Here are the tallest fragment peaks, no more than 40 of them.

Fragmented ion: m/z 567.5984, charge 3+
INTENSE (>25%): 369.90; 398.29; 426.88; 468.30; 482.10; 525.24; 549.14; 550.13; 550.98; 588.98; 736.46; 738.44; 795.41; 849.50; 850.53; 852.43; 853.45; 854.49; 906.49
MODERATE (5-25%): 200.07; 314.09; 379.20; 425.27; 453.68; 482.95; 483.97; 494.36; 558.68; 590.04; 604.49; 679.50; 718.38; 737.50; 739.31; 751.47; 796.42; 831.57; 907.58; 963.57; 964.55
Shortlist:
  AQGGPGGPGGLGGPM(+15.99)DFGR 99%
Modified residues: oxidation on M15; Precursor mass error: -0.2 ppm; Matched intensity: 69%; Cleavages seen: 11 of 18; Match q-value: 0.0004; Precursor neutral mass: 1699.773 Da; Stretches of unproven order: A1-Q2, P5-G6, P8-G9, P14-M15, F17-R19
Peak identities: 852.43 [y8] | 426.88 [y8 2+] | 738.44 [y6] | 736.46 [b10] | 853.45 [y8 isotope] | 906.49 [b12] | 588.98 [y12 2+] | 482.10 [b13 2+] | 398.29 [y7 2+] | 369.90 [y6 2+] | 849.50 [b11] | 468.30 [b6] | 525.24 [b7] | 795.41 [y7] | 963.57 [b13] | 494.36 [y4] | 314.09 [b4] | 453.68 [b12 2+] | 737.50 [b10 isotope] | 425.27 [b11 2+] | 739.31 [y6 isotope] | 751.47 [y17 2+] | 796.42 [y7 isotope] | 718.38 [b10-H2O] | 964.55 [b13 isotope] | 907.58 [b12 isotope] | 200.07 [b2] | 604.49 [b15 2+] | 679.50 [b9] | 379.20 [y3]

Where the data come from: The sample was taken from Populus tremula x Populus alba. The study asks whether poplar LYM2 paralogs and PcLYM2-2 splice variants are made as proteins and bind chitin. Leaf protein extracts of soil-grown grey poplar were enriched on chitin magnetic beads, and the pull-downs were separated by SDS-PAGE, digested in-gel and analysed by LC-MS/MS; there is no control group. The sample: strain: INRA 717-1B4; material: leaf; extract: chitin bead affinity pull-down, SDS-PAGE gel slice in-gel tryptic digest. The proteins underwent trypsin digestion. The peptides were measured on LTQ Orbitrap Velos. Fragments were measured at unit resolution, so match them within 0.5 m/z.